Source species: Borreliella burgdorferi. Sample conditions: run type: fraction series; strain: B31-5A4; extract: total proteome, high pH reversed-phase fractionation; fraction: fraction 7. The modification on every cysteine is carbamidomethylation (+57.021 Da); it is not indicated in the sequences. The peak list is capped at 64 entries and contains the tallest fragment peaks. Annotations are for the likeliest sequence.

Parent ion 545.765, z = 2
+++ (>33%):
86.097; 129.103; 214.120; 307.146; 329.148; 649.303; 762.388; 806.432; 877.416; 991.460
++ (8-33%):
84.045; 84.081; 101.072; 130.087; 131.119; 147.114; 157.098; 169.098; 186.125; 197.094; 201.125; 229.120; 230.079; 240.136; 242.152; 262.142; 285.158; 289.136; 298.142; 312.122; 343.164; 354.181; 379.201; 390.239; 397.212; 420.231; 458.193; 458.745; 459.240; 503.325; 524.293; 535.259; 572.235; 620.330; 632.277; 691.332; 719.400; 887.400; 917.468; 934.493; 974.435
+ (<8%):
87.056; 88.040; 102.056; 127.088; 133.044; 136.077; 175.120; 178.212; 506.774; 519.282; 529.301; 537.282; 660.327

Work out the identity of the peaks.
{"147.114": "y1 +K", "307.146": "y2 +C", "420.231": "y3 +L", "535.259": "y4 +D", "649.303": "y5 +N", "762.388": "y6 +I", "877.416": "y7 +D", "991.460": "y8 +N", "214.120": "b2 +VN", "329.148": "b3 +D", "129.103": "y1-H2O", "130.087": "y1-NH3", "289.136": "y2-H2O", "632.277": "y5-NH3", "974.435": "y8-NH3", "197.094": "b2-NH3", "312.122": "b3-NH3", "186.125": "a2", "201.125": "DI-CO internal", "229.120": "DI internal", "230.079": "ND internal", "343.164": "NDI internal", "458.193": "DIND internal", "84.081": "K-NH3 immonium", "86.097": "L/I immonium", "87.056": "N immonium", "88.040": "D immonium", "133.044": "C(cam) immonium"}

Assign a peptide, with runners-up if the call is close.
VNDINDLCK, 99%

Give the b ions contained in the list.
b2 and b3.

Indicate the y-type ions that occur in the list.
y1, y2, y3, y4, y5, y6, y7 and y8.

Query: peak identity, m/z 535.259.
The peak at m/z 535.259 is y4: the last 4 residues (DLCK), charge 1+.